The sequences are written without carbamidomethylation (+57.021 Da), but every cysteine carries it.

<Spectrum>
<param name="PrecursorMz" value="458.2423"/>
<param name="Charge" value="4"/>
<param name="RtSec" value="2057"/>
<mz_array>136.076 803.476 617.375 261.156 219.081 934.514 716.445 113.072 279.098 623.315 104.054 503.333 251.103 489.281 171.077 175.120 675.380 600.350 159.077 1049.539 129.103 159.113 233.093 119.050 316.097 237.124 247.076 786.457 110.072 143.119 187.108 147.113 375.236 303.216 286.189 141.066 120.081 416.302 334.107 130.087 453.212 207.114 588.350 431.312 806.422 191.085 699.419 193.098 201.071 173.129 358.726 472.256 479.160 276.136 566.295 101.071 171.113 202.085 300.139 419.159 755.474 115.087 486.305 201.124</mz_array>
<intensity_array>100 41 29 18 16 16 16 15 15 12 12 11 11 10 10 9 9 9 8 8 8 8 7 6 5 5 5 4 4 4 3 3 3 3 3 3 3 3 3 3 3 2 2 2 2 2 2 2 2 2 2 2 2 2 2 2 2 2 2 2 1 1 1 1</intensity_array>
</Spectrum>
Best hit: ILDEDHYGLEDVKKR
Estimated probability: 60%
Other contenders: anything else, 40%
Measured neutral mass: 1828.940 Da
Matched peaks:
ion	m/z
y1	175.12
y2	303.22
y3	431.31
y2-NH3	286.19
immonium H	110.07
immonium Y	136.08
Probable second peptide in the scan: GTYDMSVNSLRK, 3+, precursor 457.56. Ions: y1 147.11, b2 159.08, y4 503.33, y5 617.38, y6 716.45, y7 803.48, y8 934.51, y9 1049.54

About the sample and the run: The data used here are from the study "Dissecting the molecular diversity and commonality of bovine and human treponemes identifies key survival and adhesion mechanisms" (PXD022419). Recorded for this sample: material: cell pellet. For digestion, trypsin was used. What were the spectra measured on? Q Exactive.